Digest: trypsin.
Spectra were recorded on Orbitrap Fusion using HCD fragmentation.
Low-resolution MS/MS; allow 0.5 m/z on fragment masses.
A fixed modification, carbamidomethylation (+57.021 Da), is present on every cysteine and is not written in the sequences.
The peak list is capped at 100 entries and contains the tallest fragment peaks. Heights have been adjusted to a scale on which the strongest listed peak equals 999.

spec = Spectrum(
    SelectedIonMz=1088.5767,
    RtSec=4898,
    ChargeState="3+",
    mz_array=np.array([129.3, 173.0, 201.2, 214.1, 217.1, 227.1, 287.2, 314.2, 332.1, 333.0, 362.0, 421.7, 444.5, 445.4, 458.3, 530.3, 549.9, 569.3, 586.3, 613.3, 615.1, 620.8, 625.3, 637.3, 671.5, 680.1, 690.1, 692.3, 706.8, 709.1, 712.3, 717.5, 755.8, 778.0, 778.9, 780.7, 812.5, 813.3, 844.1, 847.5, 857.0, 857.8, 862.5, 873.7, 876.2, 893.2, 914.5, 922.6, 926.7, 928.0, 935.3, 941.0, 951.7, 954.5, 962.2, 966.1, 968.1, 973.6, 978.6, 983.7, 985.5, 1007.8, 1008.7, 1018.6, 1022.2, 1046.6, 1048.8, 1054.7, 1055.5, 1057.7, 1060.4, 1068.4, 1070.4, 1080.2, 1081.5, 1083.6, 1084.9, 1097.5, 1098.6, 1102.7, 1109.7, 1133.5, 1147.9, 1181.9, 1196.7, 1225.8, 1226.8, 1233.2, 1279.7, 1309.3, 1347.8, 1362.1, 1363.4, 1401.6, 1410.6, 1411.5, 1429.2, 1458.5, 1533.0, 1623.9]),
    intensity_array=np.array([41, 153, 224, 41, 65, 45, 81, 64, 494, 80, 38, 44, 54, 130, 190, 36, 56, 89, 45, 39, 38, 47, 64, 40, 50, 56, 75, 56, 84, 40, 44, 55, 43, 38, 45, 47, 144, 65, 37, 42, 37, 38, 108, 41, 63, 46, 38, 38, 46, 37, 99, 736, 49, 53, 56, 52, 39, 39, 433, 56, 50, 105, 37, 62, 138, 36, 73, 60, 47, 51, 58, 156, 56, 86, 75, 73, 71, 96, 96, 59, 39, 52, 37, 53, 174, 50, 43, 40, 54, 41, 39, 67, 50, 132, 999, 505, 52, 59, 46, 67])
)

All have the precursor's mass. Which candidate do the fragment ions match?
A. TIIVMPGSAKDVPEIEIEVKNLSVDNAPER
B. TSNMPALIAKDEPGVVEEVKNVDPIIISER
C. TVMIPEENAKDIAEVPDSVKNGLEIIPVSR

TVMIPEENAKDIAEVPDSVKNGLEIIPVSR, labeled C.

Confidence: near certain, 99%
What each peak is: y4 (458.3), y9 (983.7), y10 +N (1097.5), y11 +K (1225.8), y15 (1623.9), y19++ (1018.6), y26++ (1410.6), y26+++ (941.0), y27+++ +I (978.6), y28+++ +M (1022.2), b2 +TV (201.2), b3 +M (332.1), b4 +I (445.4), b8 (914.5), b9 +A (985.5), y16-H2O+++ (569.3), b3-H2O (314.2), a2 (173.0), b13++ or y13++ (706.8), y26-H2O++ or y26-NH3++ (1401.6), y11 isotope (1226.8)